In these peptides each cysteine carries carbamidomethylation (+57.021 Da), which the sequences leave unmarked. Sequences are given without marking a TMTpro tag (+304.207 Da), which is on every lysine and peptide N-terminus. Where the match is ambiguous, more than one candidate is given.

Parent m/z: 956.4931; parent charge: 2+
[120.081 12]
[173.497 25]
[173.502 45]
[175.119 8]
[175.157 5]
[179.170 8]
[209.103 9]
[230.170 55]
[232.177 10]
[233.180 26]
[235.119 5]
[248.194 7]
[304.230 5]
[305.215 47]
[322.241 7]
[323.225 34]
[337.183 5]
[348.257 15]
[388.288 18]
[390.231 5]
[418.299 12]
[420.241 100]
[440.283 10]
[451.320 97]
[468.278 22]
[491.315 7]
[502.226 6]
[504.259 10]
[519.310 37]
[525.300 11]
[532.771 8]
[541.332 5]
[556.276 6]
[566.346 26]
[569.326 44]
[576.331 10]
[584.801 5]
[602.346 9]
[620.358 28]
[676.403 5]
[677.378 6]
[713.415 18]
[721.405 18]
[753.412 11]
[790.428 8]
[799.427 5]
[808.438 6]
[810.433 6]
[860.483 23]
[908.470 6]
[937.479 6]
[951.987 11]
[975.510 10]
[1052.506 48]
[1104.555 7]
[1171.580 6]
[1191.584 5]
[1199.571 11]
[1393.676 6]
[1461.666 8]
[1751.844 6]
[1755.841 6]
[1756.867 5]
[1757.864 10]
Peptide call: DVTTSEDFFDK (0.99)
Modifications: only the fixed ones; Molecular formula: C73[13C]14H132N14[15N]4O29; Calculated mass: 1910.9759 Da; Mass error: -2.2 ppm; Explained intensity: 51%; Bonds covered: 10 of 10; Neutral mass: 1910.972 Da
What each peak is:
[120.081 12] <imm. F>
[173.497 25] <?>
[173.502 45] <?>
[175.119 8] <?>
[175.157 5] <?>
[179.170 8] <?>
[209.103 9] <?>
[230.170 55] <?>
[232.177 10] <?>
[233.180 26] <?>
[235.119 5] <?>
[248.194 7] <?>
[304.230 5] <?>
[305.215 47] <intact tag>
[322.241 7] <?>
[323.225 34] <?>
[337.183 5] <?>
[348.257 15] <?>
[388.288 18] <?>
[390.231 5] <?>
[418.299 12] <?>
[420.241 100] <b1>
[440.283 10] <?>
[451.320 97] <y1>
[468.278 22] <?>
[491.315 7] <a2>
[502.226 6] <?>
[504.259 10] <?>
[519.310 37] <b2>
[525.300 11] <?>
[532.771 8] <?>
[541.332 5] <?>
[556.276 6] <?>
[566.346 26] <y2>
[569.326 44] <?>
[576.331 10] <?>
[584.801 5] <?>
[602.346 9] <b3-H2O>
[620.358 28] <b3>
[676.403 5] <?>
[677.378 6] <?>
[713.415 18] <y3>
[721.405 18] <b4>
[753.412 11] <?>
[790.428 8] <b5-H2O>
[799.427 5] <?>
[808.438 6] <b5>
[810.433 6] <?>
[860.483 23] <y4>
[908.470 6] <?>
[937.479 6] <b6>
[951.987 11] <?>
[975.510 10] <y5>
[1052.506 48] <b7>
[1104.555 7] <y6>
[1171.580 6] <a8>
[1191.584 5] <y7>
[1199.571 11] <b8>
[1393.676 6] <y9>
[1461.666 8] <b10>
[1751.844 6] <?>
[1755.841 6] <?>
[1756.867 5] <?>
[1757.864 10] <?>

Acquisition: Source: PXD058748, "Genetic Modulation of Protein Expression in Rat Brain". Species sampled: Rattus norvegicus. Experimental condition: material: whole brain. Protein digestion was performed with trypsin. The instrument in this experiment was Orbitrap Fusion; ions were fragmented by HCD.